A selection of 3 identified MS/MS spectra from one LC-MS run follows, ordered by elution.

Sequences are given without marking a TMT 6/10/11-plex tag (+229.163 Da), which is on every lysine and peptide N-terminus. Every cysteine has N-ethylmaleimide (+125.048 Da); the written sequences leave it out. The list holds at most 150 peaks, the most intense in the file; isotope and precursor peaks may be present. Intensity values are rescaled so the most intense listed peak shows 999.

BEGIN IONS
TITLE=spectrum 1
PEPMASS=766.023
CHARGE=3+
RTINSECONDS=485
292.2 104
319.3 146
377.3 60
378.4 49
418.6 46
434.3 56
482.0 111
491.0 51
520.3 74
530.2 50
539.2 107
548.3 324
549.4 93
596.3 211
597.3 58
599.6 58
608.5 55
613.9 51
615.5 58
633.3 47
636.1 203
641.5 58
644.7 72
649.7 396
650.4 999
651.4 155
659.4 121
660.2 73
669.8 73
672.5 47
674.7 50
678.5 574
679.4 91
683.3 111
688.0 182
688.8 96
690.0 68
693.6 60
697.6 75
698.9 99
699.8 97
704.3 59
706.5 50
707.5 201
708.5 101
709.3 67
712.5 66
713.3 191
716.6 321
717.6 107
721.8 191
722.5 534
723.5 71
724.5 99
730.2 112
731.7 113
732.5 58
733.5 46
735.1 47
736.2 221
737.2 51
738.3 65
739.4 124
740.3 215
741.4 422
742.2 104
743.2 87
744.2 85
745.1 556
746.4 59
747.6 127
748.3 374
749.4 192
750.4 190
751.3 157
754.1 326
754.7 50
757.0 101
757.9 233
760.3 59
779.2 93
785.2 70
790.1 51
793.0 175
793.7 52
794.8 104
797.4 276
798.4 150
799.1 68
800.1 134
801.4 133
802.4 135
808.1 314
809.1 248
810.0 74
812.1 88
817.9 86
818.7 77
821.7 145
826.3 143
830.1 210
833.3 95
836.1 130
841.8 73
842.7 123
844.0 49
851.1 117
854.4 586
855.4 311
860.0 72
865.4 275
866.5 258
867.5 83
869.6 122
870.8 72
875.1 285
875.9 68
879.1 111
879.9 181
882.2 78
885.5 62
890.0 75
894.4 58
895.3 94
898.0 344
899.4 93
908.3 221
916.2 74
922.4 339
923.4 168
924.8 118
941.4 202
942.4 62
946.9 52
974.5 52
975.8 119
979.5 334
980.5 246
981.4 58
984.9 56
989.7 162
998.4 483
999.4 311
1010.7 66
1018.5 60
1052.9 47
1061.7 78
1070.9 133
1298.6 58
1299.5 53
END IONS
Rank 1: SSGSPYGGGYGSGGGSGGYGSRR
Estimated confidence: very likely, 90%
Competing matches: none found
Theoretical neutral mass: 2295.0467 Da; Matched intensity: 17%
Matched peaks: 548.3 -> b4, 659.4 -> y14++, 688.0 -> y15++, 716.6 -> y16++, 745.1 -> y17++, 801.4 -> b17++, 826.3 -> y18++, 830.1 -> b18++, 865.4 -> b7, 875.1 -> y19++, 922.4 -> b8, 923.4 -> b8 M+1, 946.9 -> y21++, 979.5 -> b9, 980.5 -> b9 M+1

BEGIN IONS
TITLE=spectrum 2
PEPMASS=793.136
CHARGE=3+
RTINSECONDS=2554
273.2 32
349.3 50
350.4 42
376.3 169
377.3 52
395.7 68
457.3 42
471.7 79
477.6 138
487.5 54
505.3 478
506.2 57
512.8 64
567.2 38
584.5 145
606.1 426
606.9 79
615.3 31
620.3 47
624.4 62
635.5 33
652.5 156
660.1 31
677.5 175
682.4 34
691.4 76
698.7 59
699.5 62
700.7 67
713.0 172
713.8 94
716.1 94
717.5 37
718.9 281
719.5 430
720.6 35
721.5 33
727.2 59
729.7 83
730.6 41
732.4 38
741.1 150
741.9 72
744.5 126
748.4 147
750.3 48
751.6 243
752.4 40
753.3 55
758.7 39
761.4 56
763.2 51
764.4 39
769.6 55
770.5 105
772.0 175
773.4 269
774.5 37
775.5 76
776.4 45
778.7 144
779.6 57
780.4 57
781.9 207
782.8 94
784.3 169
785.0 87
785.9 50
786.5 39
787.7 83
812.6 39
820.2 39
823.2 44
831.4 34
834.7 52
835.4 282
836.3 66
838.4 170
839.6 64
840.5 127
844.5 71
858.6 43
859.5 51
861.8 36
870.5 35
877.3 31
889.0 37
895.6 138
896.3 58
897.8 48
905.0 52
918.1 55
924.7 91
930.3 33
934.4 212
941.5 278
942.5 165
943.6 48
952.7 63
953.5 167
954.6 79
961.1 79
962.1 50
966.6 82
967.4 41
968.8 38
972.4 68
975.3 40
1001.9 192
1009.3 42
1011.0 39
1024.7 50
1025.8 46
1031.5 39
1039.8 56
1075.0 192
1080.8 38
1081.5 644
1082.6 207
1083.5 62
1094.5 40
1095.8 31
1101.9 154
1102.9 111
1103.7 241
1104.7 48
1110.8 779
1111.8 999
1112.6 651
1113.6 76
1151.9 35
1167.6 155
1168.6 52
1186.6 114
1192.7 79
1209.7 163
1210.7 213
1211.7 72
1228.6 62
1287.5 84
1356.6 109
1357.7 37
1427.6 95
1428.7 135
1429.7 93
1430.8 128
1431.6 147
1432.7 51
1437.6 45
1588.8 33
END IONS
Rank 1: ARLEIEPEWAYGKK
Estimated confidence: near certain, 99%
Competing matches: none found
Theoretical neutral mass: 2376.3774 Da; Matched intensity: 20%; Protein: Peptidyl-prolyl cis-trans isomerase FKBP3 (Fkbp3, Q62446)
Matched peaks: 273.2 -> a1, 376.3 -> y1, 377.3 -> y1 M+1, 457.3 -> b2, 477.6 -> y4++, 584.5 -> b8++, 606.1 -> y6++, 677.5 -> b9++, 699.5 -> b4, 713.0 -> b10++, 718.9 -> y8++, 812.6 -> b5, 895.6 -> y11-H2O++, 941.5 -> b6, 942.5 -> b6 M+1, 953.5 -> y4, 954.6 -> y4 M+1, 961.1 -> y12++, 1001.9 -> b13++, 1024.7 -> y5, 1167.6 -> b8, 1168.6 -> b8 M+1, 1210.7 -> y6, 1211.7 -> y6 M+1

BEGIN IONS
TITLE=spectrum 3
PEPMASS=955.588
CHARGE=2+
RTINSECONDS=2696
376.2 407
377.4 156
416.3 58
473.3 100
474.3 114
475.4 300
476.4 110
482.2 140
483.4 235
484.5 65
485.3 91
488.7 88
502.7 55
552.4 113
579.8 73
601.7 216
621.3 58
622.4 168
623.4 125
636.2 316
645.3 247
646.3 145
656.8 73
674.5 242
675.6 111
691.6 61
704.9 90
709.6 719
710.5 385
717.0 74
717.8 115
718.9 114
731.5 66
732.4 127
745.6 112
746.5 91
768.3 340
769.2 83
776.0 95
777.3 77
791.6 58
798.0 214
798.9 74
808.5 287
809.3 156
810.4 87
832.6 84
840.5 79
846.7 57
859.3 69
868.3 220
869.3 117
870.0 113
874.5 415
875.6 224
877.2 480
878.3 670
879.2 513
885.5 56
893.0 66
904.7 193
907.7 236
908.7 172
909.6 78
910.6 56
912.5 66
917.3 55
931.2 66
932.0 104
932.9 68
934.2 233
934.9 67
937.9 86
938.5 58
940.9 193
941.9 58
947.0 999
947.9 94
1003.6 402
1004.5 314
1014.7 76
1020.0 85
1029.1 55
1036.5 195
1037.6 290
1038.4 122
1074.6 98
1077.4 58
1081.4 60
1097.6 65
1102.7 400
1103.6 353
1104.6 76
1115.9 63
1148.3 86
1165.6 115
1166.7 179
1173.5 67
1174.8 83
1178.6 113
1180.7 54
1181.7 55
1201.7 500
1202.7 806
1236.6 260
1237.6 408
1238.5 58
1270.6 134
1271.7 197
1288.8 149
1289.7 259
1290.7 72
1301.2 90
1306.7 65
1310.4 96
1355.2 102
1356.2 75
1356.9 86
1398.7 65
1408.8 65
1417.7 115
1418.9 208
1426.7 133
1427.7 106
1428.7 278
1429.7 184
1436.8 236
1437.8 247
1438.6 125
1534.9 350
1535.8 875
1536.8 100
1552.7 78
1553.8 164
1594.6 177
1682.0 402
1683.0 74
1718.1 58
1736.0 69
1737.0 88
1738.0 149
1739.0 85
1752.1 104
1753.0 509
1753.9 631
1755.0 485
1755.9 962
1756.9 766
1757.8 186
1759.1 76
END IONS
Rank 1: SKAEEVVSFVK
Estimated confidence: near certain, 99%
Competing matches: none found
Theoretical neutral mass: 1909.1493 Da; Matched intensity: 27%; Protein: FUN14 domain-containing protein 2 (Fundc2, Q9D6K8)
Matched peaks: 376.2 -> y1, 475.4 -> y2, 476.4 -> y2 M+1, 622.4 -> y3, 674.5 -> b2, 675.6 -> b2 M+1, 709.6 -> y4, 710.5 -> y4 M+1, 745.6 -> b3, 791.6 -> y5-NH3, 808.5 -> y5, 809.3 -> y5 M+1, 874.5 -> b4, 875.6 -> b4 M+1, 907.7 -> y6, 908.7 -> y6 M+1, 1003.6 -> b5, 1004.5 -> b5 M+1, 1036.5 -> y7, 1102.7 -> b6, 1103.6 -> b6 M+1, 1165.6 -> y8, 1201.7 -> b7, 1236.6 -> y9, 1270.6 -> b8-H2O, 1271.7 -> b8-NH3, 1288.8 -> b8, 1417.7 -> b9-H2O, 1534.9 -> b10

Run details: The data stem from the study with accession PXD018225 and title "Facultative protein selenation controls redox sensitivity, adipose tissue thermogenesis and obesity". The sample material stems from Mus musculus. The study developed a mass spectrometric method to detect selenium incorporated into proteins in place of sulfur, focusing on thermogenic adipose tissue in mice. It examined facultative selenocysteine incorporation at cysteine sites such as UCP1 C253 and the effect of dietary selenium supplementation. The proteins were cleaved with trypsin. Data were collected with CID fragmentation on LTQ Orbitrap Velos. Fragment masses are of low resolution, good to about 0.5 m/z.